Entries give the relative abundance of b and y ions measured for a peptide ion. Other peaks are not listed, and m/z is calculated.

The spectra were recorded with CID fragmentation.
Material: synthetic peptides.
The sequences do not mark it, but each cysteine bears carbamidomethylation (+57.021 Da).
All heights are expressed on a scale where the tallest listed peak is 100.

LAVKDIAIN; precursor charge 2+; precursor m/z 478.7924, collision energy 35
185.128:9 (b2);246.145:11 (y2);284.197:2 (b3)
317.182:6 (y3);356.224:1 (b7 2+);386.732:2 (y7 2+)
412.766:7 (b8 2+);422.250:1 (y8 2+);430.266:1 (y4)
527.319:1 (b5);545.293:2 (y5);640.403:12 (b6)
673.388:7 (y6);711.440:27 (b7);772.456:21 (y7)
824.524:100 (b8);843.493:1 (y8)

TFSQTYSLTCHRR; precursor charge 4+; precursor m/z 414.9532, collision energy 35
156.765:1 (y3 3+);166.114:1 (y2 2+);175.119:2 (y1)
210.108:1 (y4 3+);243.791:2 (y5 3+);249.123:11 (b2)
281.485:2 (y6 3+);310.496:11 (y7 3+);314.658:1 (y4 2+)
331.220:1 (y2);336.155:3 (b3);364.850:24 (y8 3+)
365.182:24 (y5 2+);421.724:12 (y6 2+);464.214:38 (b4)
465.240:100 (y7 2+);468.279:2 (y3);470.230:25 (y11 3+)
519.253:3 (y12 3+);546.772:38 (y8 2+);565.262:20 (b5)
597.296:3 (y9 2+);628.310:1 (y4);661.325:1 (y10 2+)
704.841:1 (y11 2+);728.325:1 (b6);729.357:1 (y5)
815.357:1 (b7)

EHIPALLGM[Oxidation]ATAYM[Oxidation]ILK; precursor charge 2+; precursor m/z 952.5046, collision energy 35
267.109:1 (b2);373.281:3 (y3);380.193:29 (b3)
416.240:1 (b8 2+);463.754:2 (y8 2+);477.246:2 (b4)
489.758:2 (b9 2+);520.316:4 (y4);525.276:3 (b10 2+)
537.272:4 (y9 2+);548.283:7 (b5);611.318:4 (b12 2+)
622.325:1 (y11 2+);661.367:12 (b6);683.380:6 (y5)
692.850:2 (b13 2+);714.385:5 (y13 2+);754.417:8 (y6)
762.912:62 (y14 2+);766.368:8 (b14 2+);774.451:16 (b7)
819.454:21 (y15 2+);822.910:12 (b15 2+);831.472:11 (b8)
855.464:9 (y7);879.452:15 (b16 2+);887.983:11 (y16 2+)
926.502:33 (y8);978.508:4 (b9);1049.545:5 (b10)
1073.537:19 (y9);1130.558:45 (y10);1150.593:6 (b11)
1221.630:3 (b12);1243.642:19 (y11);1356.727:29 (y12)
1384.693:5 (b13);1427.764:13 (y13);1524.816:100 (y14)
1531.728:2 (b14);1637.901:4 (y15);1644.812:2 (b15)
1757.896:2 (b16);1774.959:1 (y16)

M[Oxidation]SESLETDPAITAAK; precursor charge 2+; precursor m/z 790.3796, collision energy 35
235.075:6 (b2);289.187:5 (y3);336.208:1 (y7 2+)
364.117:14 (b3);390.235:29 (y4);393.721:1 (y8 2+)
444.245:4 (y9 2+);451.149:9 (b4);503.319:5 (y5)
564.233:18 (b5);565.309:4 (y11 2+);574.356:3 (y6)
671.409:79 (y7);673.346:6 (y13 2+);693.276:28 (b6)
716.862:7 (y14 2+);786.436:1 (y8);794.324:1 (b7)
887.483:93 (y9);909.351:37 (b8);1006.403:1 (b9)
1016.526:100 (y10);1077.440:6 (b10);1129.610:30 (y11)
1190.525:24 (b11);1216.642:37 (y12);1291.572:4 (b12)
1345.685:7 (y13);1362.609:6 (b13);1432.717:2 (y14)
1433.646:7 (b14)

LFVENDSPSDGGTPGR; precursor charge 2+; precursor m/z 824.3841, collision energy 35
232.140:1 (y2);261.160:9 (b2);329.193:71 (y3)
360.228:7 (b3);422.201:1 (y9 2+);430.241:10 (y4)
465.717:1 (y10 2+);487.262:7 (y5);489.271:9 (b4)
523.231:1 (y11 2+);544.284:34 (y6);580.252:2 (y12 2+)
603.314:7 (b5);644.774:6 (y13 2+);659.311:14 (y7)
694.308:30 (y14 2+);718.341:26 (b6);746.343:5 (y8)
767.842:2 (y15 2+);805.373:29 (b7);843.396:100 (y9)
902.425:2 (b8);930.428:62 (y10);989.457:4 (b9)
1045.454:25 (y11);1104.484:22 (b10);1159.497:38 (y12)
1161.506:3 (b11);1218.527:7 (b12);1288.540:27 (y13)
1319.575:54 (b13);1387.608:9 (y14);1416.628:1 (b14)
1473.649:2 (b15);1534.677:1 (y15)

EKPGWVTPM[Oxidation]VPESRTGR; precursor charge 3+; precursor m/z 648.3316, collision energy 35
206.613:1 (b4 2+);232.140:1 (y2);245.148:1 (y4 2+)
258.145:1 (b2);288.664:1 (y5 2+);333.188:1 (y3)
349.187:1 (b6 2+);353.186:1 (y6 2+);355.198:1 (b3)
401.712:1 (y7 2+);412.219:1 (b4);448.237:1 (b8 2+)
451.246:1 (y8 2+);524.764:1 (y9 2+);571.289:1 (b10 2+)
573.290:5 (y10 2+);576.321:1 (y5);598.298:1 (b5)
619.816:1 (b11 2+);623.814:10 (y11 2+);697.367:1 (b6)
705.364:1 (y6);727.853:1 (b13 2+);798.414:1 (b7)
802.417:1 (y7);805.903:1 (b14 2+);843.425:100 (y15 2+)
856.427:1 (b15 2+);884.938:1 (b16 2+);901.485:1 (y8)
907.473:1 (y16 2+);1042.503:1 (b9);1048.520:1 (y9)
1141.571:1 (b10);1145.573:1 (y10);1246.621:1 (y11)
1367.666:1 (b12)

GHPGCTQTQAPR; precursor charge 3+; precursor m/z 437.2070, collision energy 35
136.589:1 (y2 2+);146.574:1 (b3 2+);172.108:1 (y3 2+)
175.085:6 (b4 2+);175.119:6 (y1);195.088:33 (b2)
236.137:4 (y4 2+);272.172:17 (y2);286.661:39 (y5 2+)
292.140:1 (b3);305.624:13 (b6 2+);343.209:60 (y3)
349.162:3 (b4);350.690:15 (y6 2+);369.653:94 (b7 2+)
401.214:46 (y7 2+);420.177:100 (b8 2+);471.267:59 (y4)
481.230:7 (y8 2+);484.206:42 (b9 2+);509.193:10 (b5)
558.267:34 (y10 2+);568.251:8 (b11 2+);572.315:77 (y5)
610.240:12 (b6);700.374:9 (y6);738.299:18 (b7)
839.346:4 (b8);967.405:1 (b9)

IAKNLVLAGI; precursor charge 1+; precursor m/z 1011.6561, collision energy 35
313.223:1 (b3);373.245:1 (y4);427.266:4 (b4)
472.313:1 (y5);540.350:7 (b5);585.397:1 (y6)
639.419:48 (b6);699.440:1 (y7);752.503:43 (b7)
823.540:100 (b8);827.535:7 (y8);880.561:30 (b9)
898.572:4 (y9)

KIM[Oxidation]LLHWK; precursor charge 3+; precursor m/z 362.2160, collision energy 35
147.113:2 (y1);167.100:1 (y2 2+);195.114:1 (b3 2+)
235.629:20 (y3 2+);242.186:1 (b2);251.657:1 (b4 2+)
292.171:4 (y4 2+);308.199:2 (b5 2+);333.192:28 (y2)
348.713:3 (y5 2+);376.728:7 (b6 2+);389.222:4 (b3)
422.231:15 (y6 2+);469.768:5 (b7 2+);470.251:83 (y3)
478.773:100 (y7 2+);502.306:24 (b4);583.335:4 (y4)
615.390:5 (b5);696.419:6 (y5);752.449:2 (b6)
843.455:1 (y6)

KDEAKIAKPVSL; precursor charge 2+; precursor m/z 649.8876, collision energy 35
219.134:7 (y2);244.129:16 (b2);318.202:1 (y3)
364.239:1 (y7 2+);373.172:7 (b3);415.255:67 (y4)
428.287:3 (y8 2+);442.764:6 (b8 2+);444.209:16 (b4)
463.805:4 (y9 2+);491.290:7 (b9 2+);528.327:16 (y10 2+)
540.824:100 (b10 2+);543.350:39 (y5);572.304:43 (b5)
584.340:58 (b11 2+);585.840:66 (y11 2+);614.387:50 (y6)
685.388:34 (b6);727.471:50 (y7);756.425:52 (b7)
855.566:24 (y8);884.520:84 (b8);926.603:17 (y9)
981.573:3 (b9);1055.646:18 (y10);1080.641:7 (b10)
1170.673:15 (y11)

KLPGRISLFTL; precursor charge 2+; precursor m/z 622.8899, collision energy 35
233.150:4 (y2);242.186:7 (b2);333.227:1 (b6 2+)
339.239:1 (b3);380.218:2 (y3);396.261:1 (b4)
425.263:1 (y7 2+);433.285:1 (b8 2+);493.302:10 (y4)
502.300:30 (y9 2+);506.819:10 (b9 2+);552.362:1 (b5)
557.343:22 (b10 2+);558.842:16 (y10 2+);580.334:1 (y5)
665.446:2 (b6);693.418:1 (y6);752.478:2 (b7)
849.519:1 (y7);865.562:6 (b8);906.541:2 (y8)
1003.594:100 (y9);1012.630:5 (b9);1113.678:1 (b10)
1116.678:11 (y10)